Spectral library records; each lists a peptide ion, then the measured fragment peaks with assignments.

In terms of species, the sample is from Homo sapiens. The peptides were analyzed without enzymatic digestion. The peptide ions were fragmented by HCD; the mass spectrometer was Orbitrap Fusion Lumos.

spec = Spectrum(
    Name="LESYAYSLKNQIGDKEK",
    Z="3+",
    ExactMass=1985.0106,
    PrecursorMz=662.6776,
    mz_values=[872.448,178.262,644.366,215.139,643.365,936.971,243.133,129.102,747.401,178.252,711.882,626.362,136.076,643.032,828.934,643.200,576.297,928.466,863.936,750.057,931.483,608.349,495.313,596.344,648.660,1059.575,655.665,477.303,120.081,653.765,927.963,322.139,404.251,223.107,178.270,330.165,749.718,732.238,578.332,640.365,178.246,614.353,653.562,495.276,655.780,689.379,459.294,633.350,1259.696,640.192,591.344,863.442,651.341,251.102,787.410,725.899,563.043,630.851,678.374,732.365,623.295,630.348,590.333,627.324],
    intensity_values=[1.00,0.75,0.58,0.42,0.30,0.30,0.29,0.26,0.26,0.26,0.20,0.18,0.17,0.16,0.14,0.14,0.12,0.12,0.11,0.11,0.11,0.10,0.10,0.10,0.09,0.09,0.09,0.08,0.07,0.07,0.07,0.07,0.07,0.07,0.07,0.07,0.07,0.06,0.06,0.06,0.06,0.06,0.06,0.06,0.06,0.05,0.05,0.05,0.05,0.05,0.05,0.05,0.05,0.05,0.05,0.05,0.05,0.04,0.04,0.04,0.04,0.04,0.04,0.04],
    annotation=["y15^2","","","a2","","y16^2","b2","y1-H2O","y13^2","","y12^2","","immonium Y","","y14^2","","y5","y16-NH3^2","y15-NH3^2","","y8","","","","","y9","","","","","y16-H2O^2","int. SYA","y3","int. SY-CO","","b3","","","","","","","","","","y6","","","y11","","","y15-H2O^2","","int. SY","","","","y11^2 isotope","","","","y11^2","",""]
)
Assignment confidence: 0.99

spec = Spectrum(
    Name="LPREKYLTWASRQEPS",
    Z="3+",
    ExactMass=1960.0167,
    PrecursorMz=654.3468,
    mz_values=[178.261,879.967,774.373,960.453,178.252,203.102,129.102,703.336,648.342,136.075,1061.499,586.981,501.292,580.335,900.530,758.640,450.767,636.297,436.770,120.081,758.438,865.968,787.447,719.767,487.289,492.286,852.760,159.091,704.774,487.249,888.490,577.650,651.587,758.246,385.220,688.343,594.330,718.343,619.335,651.339,394.225,732.364,758.364,244.128,726.049,267.108,756.362,616.305,815.444,924.471,811.332,649.106,615.852,748.023,585.328,796.719,795.388,836.760,215.139,1001.580,480.729,380.228,314.170,650.341],
    intensity_values=[1.00,0.48,0.42,0.40,0.36,0.31,0.31,0.23,0.22,0.22,0.20,0.15,0.12,0.12,0.12,0.12,0.10,0.10,0.10,0.10,0.09,0.09,0.08,0.08,0.08,0.08,0.08,0.08,0.07,0.07,0.07,0.07,0.07,0.06,0.06,0.06,0.06,0.06,0.05,0.05,0.05,0.05,0.05,0.05,0.05,0.05,0.05,0.05,0.05,0.05,0.05,0.05,0.05,0.05,0.05,0.04,0.04,0.04,0.04,0.04,0.03,0.03,0.03,0.03],
    annotation=["","b14^2","y7","y8","","y2","","y6","precursor-H2O^3","immonium Y","y9","","b8^2","","b7","","b7^2","","","","","","b6","","","b8-H2O^2","","immonium W","","","","","","","b6-H2O^2","","b9^2","","","","b6^2","","","","","","y7-H2O","y5","b13^2","y15^2","","","","","b9-H2O^2","","","","int. LT","b8","y8^2","","",""]
)
Assignment confidence: 0.99